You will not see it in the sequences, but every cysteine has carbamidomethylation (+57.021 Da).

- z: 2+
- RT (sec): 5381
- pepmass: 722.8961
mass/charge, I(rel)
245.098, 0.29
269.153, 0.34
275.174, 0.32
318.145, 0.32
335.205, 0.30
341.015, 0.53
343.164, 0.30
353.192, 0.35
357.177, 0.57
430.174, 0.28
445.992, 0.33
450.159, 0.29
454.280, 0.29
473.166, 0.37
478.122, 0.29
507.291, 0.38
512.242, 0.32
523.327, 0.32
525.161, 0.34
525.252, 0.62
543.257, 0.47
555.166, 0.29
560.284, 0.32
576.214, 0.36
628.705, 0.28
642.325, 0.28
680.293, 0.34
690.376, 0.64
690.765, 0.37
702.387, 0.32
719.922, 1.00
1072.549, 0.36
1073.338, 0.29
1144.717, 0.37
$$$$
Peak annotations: 690.38 (y7); 430.17 (b3 +ENW); 543.26 (b4 +L); 642.33 (b5 +V); 525.25 (b4-18)
Call: ENWLVLPGIVSAF 0.70

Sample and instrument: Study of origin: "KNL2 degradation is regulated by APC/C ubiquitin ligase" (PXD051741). Sample species: Arabidopsis thaliana. Conditions of this sample: extract: IgG bead affinity purification, in-gel tryptic digest. Protease used: trypsin. Spectra were acquired on maXis.